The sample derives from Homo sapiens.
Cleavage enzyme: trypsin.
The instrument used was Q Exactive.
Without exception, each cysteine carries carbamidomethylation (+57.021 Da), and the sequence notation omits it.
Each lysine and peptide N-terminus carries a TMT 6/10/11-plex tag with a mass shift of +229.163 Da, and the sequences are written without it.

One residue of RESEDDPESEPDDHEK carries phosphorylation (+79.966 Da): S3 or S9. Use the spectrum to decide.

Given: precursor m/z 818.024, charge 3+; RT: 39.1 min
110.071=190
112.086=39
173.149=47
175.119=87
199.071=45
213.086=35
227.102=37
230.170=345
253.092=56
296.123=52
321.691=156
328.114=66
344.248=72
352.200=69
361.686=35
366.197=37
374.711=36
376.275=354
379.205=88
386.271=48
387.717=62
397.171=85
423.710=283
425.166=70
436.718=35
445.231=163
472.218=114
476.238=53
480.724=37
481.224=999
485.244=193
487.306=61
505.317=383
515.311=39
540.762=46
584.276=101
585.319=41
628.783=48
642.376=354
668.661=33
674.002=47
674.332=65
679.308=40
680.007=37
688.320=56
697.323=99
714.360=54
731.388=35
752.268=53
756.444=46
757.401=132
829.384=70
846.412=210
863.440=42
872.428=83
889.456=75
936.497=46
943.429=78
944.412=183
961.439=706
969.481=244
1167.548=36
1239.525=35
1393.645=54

Ion evidence (b5++ at 423.710, b6++ at 481.224 and b6 at 961.439) fits S9, not S3. Site: S9. Peptide: RESEDDPES[Phospho]EPDDHEK.

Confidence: 99%
Marked peaks: {"110.071": "imm(H)", "112.086": "imm(R-NH3)", "213.086": "internal DP", "227.102": "internal PE", "230.170": "whole tag", "253.092": "internal DH", "321.691": "y3++", "328.114": "internal DDP", "366.197": "b4++", "376.275": "y1", "379.205": "y4++", "386.271": "b1", "423.710": "b5++", "436.718": "y5++", "472.218": "b6-H2O++", "476.238": "y6-H2O++", "481.224": "b6++", "485.244": "y6++", "487.306": "y2-H2O", "505.317": "y2", "515.311": "b2", "540.762": "y7-H2O++", "584.276": "y8-H3PO4++", "585.319": "b3-NH3", "628.783": "b9-H3PO4++", "642.376": "y3", "697.323": "y10-H3PO4++", "714.360": "b4-NH3", "731.388": "b4", "757.401": "y4", "829.384": "b5-NH3", "846.412": "b5", "872.428": "y5", "943.429": "b6-H2O", "944.412": "b6-NH3", "961.439": "b6", "969.481": "y6", "1167.548": "y8-H3PO4", "1393.645": "y10-H3PO4"}